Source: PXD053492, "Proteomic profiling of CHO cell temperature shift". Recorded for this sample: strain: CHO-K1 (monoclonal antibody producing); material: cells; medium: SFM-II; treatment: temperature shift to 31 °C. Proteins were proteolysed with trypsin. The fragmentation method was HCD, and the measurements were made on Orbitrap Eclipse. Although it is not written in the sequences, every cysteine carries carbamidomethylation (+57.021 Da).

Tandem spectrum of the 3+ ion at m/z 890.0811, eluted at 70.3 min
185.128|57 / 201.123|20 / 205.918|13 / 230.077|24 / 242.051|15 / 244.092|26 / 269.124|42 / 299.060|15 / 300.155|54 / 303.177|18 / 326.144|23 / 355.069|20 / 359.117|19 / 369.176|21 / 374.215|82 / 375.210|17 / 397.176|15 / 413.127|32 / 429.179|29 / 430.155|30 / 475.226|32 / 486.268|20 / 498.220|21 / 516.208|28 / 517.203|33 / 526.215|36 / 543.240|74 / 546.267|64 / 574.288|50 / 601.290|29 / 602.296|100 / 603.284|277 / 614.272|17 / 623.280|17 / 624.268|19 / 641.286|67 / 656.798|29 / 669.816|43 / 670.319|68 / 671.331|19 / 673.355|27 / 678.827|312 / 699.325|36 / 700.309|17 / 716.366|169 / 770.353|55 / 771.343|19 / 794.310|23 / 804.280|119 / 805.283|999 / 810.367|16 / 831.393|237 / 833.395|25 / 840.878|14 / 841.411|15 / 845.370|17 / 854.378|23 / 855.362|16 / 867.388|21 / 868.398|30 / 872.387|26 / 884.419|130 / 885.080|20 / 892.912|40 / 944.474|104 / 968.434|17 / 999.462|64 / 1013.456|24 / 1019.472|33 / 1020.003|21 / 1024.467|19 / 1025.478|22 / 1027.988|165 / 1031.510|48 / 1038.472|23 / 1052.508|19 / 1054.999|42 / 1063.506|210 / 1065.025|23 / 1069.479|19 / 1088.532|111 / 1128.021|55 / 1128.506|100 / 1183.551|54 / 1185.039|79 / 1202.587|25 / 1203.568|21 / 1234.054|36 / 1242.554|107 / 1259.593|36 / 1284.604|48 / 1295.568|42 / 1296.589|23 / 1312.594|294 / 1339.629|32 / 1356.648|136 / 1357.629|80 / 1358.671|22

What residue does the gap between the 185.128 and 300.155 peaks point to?
Measured gap 115.027 versus residue mass 115.027: a match to aspartate (D).

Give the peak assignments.
303.177: y(3) +AGR | 374.215: y(4) +A | 546.267: y(6) +GD | 603.284: y(7) +G | 716.366: y(8) +L | 831.393: y(9) +D | 944.474: y(10) +L | 1031.510: y(11) +S | 1088.532: y(12) +G | 1259.593: y(14) +GN | 1356.648: y(15) +P | 678.827: y(15) 2+ | 892.912: y(19) 2+ | 1027.988: y(22) 2+ +GGR | 1063.506: y(23) 2+ +A | 1128.021: y(24) 2+ +E | 1185.039: y(25) 2+ +N | 1242.554: y(26) 2+ +D | 185.128: b(2) +AL | 300.155: b(3) +D | 543.240: b(5) +NE | 614.272: b(6) +A | 884.419: b(9) +GGR | 1052.508: b(11) +PA | 1183.551: b(12) +M | 1312.594: b(13) +E | 656.798: b(13) 2+ | 1339.629: y(15)-NH3 | 669.816: y(15)-H2O 2+ | 670.319: y(15)-NH3 2+ | 1019.472: y(22)-NH3 2+ | 1054.999: y(23)-NH3 2+ | 1234.054: y(26)-NH3 2+ | 526.215: b(5)-NH3 | 867.388: b(9)-NH3 | 1295.568: b(13)-NH3 | 810.367: b(17)-H2O 2+ | 854.378: b(18)-NH3 2+ | 968.434: b(20)-NH3 2+ | 1024.467: b(21)-H2O 2+ | 1284.604: a(13) | 201.123: int(SL) | 230.077: int(DN) | 244.092: int(NE) | 269.124: int(PGN) | 326.144: int(PGNG) | 359.117: int(DNE) | 429.179: int(PAME) | 430.155: int(DNEA)

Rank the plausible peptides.
#1 ALDNEAGGRPAMEPGNGSLDLGGDAAGR	0.99

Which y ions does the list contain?
y3, y4, y6, y7, y8, y9, y10, y11, y12, y14, y15, y19, y22, y23, y24, y25 and y26.

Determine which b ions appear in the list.
b2, b3, b5, b6, b9, b11, b12 and b13.

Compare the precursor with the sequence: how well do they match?
The calculated m/z comes out at 890.0842, for an error of -3.5 ppm.

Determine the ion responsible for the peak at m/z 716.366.
The ion y(8) accounts for m/z 716.366: the last 8 residues (LGGDAAGR), charge 1+.